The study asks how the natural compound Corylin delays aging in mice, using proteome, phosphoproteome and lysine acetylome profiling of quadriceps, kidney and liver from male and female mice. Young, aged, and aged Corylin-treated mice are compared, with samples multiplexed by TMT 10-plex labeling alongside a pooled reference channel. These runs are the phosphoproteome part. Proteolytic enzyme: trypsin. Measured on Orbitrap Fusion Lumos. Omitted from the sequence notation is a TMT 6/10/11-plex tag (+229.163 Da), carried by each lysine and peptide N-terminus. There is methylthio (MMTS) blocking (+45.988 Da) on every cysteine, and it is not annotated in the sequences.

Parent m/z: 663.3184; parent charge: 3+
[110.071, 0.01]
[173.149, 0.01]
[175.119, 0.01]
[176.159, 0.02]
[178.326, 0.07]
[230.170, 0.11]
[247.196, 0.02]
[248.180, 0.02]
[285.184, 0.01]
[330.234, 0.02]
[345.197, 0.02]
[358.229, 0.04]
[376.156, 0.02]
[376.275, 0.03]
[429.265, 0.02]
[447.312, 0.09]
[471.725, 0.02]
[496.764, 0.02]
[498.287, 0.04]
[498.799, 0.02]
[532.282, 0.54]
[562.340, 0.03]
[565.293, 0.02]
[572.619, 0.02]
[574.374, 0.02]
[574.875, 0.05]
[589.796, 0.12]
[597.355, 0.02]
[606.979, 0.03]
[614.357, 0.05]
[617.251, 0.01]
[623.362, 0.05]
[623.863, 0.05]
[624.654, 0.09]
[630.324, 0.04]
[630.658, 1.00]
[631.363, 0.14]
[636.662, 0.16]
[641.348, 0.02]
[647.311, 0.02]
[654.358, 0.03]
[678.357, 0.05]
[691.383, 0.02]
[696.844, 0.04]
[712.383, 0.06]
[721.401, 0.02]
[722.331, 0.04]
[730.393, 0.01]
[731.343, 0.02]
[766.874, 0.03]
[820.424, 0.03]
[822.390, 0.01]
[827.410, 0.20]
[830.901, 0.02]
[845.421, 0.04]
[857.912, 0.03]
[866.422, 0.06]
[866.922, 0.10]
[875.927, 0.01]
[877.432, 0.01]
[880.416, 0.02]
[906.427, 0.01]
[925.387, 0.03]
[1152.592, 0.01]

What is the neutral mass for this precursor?
Applying (m/z − 1.00728) × 3 yields 1986.933 Da.

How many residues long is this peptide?
Its length is 13 residues.

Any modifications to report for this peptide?
Reportable modification: yes; phosphorylation on S3.

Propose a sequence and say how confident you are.
QAS(+79.97)VDDSREEDKA
Probability correct: 99%
Close rivals: none

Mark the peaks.
tag ion 230.170
a1 330.234
b1 358.229
b2 429.265
y2 447.312
b3-H3PO4 498.287
y7^2 532.282
y3 562.340
y8^2 589.796
b4-H3PO4 597.355
precursor-H3PO4^3 630.658
y9^2 647.311
y4 691.383
y10^2 696.844
b5-H3PO4 712.383
b11-H3PO4^2 722.331
y12-H3PO4^2 766.874
y5 820.424
b6-H3PO4 827.410
b6 925.387

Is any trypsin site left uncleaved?
Cleavage did not occur after R8 and K12; the total is 2.